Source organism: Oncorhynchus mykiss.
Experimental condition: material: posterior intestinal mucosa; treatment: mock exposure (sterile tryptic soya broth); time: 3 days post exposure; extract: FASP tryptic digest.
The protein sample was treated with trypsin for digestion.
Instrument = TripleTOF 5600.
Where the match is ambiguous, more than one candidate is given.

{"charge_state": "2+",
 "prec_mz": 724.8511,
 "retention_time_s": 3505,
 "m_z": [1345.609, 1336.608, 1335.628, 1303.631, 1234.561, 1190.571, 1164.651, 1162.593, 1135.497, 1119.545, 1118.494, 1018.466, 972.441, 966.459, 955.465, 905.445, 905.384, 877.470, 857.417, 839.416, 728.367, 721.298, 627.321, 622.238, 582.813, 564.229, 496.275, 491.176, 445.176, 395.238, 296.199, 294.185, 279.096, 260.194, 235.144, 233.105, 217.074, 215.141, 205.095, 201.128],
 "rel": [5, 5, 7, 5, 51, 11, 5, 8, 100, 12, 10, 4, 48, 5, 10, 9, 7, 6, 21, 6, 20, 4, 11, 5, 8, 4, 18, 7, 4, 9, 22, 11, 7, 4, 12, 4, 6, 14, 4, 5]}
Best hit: LTVYDETMTTFK, firm, 99%
Chemical formula: C65H101N13O22S | Calculated monoisotopic mass: 1447.6905 Da | Error: -2.0 ppm | Share of listed intensity explained: 67% | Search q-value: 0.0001 | Order not fixed by the main ion series: F11-K12
Fragment ions:
215.141  b2
294.185  y2
296.199  b3-H2O
395.238  y3
496.275  y4
627.321  y5
728.367  y6
839.416  y7-H2O
857.417  y7
972.441  y8
1118.494  y9-NH3
1135.497  y9
1234.561  y10
1335.628  y11